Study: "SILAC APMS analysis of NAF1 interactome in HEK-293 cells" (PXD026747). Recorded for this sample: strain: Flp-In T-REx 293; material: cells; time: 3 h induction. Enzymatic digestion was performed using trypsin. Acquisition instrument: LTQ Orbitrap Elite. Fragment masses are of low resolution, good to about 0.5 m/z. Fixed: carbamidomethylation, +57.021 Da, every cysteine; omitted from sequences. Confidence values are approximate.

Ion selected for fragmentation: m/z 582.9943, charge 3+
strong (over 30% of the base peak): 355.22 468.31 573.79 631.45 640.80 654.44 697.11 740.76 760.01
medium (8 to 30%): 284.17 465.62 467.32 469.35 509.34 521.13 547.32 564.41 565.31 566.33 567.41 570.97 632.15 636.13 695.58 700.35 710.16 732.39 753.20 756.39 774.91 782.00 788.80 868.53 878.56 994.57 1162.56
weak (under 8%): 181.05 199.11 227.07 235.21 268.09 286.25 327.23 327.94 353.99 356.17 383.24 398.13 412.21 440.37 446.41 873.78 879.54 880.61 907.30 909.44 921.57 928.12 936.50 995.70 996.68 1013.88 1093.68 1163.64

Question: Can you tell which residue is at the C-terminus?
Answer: Arginine, written R.

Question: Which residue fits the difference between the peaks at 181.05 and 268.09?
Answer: The gap amounts to 87.04; the matching residue is serine (S) at residue mass 87.03.

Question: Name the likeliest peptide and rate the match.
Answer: AIVAIENPADVSVISSR[Label:13C(6)]
Posterior probability: 0.99

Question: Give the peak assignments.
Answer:
- 181.05: y1+
- 268.09: y2+
- 284.17: b3+
- 327.23: a4+
- 327.94: y6++
- 355.22: y3+ or b4+
- 468.31: y4+ or b5+
- 547.32: b11++
- 567.41: y5+
- 631.45: b13-H2O++ or y12-H2O++
- 640.80: y12++ or b13++
- 654.44: y6+
- 697.11: y13++ or b14++
- 732.39: y14++
- 740.76: b15++
- 774.91: b16-H2O++
- 782.00: y15++
- 868.53: y8+
- 879.54: b9+
- 880.61: b9+ isotope
- 921.57: y9-H2O+
- 994.57: b10+
- 995.70: b10+ isotope
- 1093.68: b11+

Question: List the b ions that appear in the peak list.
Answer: b3, b9, b10, b11 and b15.

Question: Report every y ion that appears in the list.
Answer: y1, y2, y5, y6, y8, y14 and y15.

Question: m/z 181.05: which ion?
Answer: m/z 181.05: y1+, the last residue (R), charge 1+.

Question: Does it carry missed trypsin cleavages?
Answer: No missed sites.